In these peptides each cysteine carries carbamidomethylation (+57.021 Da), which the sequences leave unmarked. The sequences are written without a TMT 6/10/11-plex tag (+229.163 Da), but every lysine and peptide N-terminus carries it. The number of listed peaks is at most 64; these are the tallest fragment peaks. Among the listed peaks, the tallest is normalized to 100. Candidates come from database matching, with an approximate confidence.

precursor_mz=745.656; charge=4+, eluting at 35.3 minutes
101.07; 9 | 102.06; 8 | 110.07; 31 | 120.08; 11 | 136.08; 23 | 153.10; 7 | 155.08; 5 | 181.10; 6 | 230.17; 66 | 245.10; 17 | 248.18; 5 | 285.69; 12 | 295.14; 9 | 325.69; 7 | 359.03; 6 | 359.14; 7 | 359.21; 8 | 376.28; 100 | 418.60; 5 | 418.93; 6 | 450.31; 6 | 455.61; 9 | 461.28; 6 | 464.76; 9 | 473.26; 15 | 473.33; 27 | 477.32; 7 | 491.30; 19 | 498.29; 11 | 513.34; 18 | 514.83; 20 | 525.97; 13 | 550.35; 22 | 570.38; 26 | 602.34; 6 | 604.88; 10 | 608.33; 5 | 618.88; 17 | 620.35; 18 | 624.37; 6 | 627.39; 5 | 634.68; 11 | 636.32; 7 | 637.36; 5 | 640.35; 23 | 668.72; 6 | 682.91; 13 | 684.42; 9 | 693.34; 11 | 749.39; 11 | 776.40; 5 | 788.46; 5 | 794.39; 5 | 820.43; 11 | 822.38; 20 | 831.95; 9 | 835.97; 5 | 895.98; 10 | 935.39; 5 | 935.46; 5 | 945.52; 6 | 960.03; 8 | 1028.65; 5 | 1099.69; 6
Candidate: KALQEAHQQT(-h2o)LDDLQAEEDK
Confidence in the match: 40%
Also possible: KALQEAHQQTLD(-h2o)DLQAEEDK (prob. 25%); KALQEAHQQTLDD(-h2o)LQAEEDK (prob. 25%)
Same sequence; the site is what is uncertain.
Fragment assignments under the best match:
101.07: imm(Q)
102.06: imm(E)
110.07: imm(H)
230.17: intact tag
376.28: y1
450.31: b4^2+
455.61: b8^3+
491.30: y2
498.29: b9^3+
514.83: b5^2+
525.97: b10^3+
550.35: b6^2+
602.34: y3-18
618.88: b7^2+
620.35: y3
640.35: b13^3+
682.91: b8^2+
749.39: y4
788.46: b10^2+
820.43: y5
960.03: b13^2+
1028.65: b5
1099.69: b6

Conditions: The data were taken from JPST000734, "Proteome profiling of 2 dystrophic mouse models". The sample was taken from Mus musculus. Sample conditions: strain: C57BL/6 background; material: tibialis anterior muscle; health: mixed: healthy and Duchenne muscular dystrophy models; time: 80 weeks of age; multiplexed genotypes: wild type, mdx, mdx52 (3 mice each); fraction: IEF fraction 45. The proteins had been digested by trypsin. For these measurements the instrument was Q Exactive and fragmentation was done by HCD.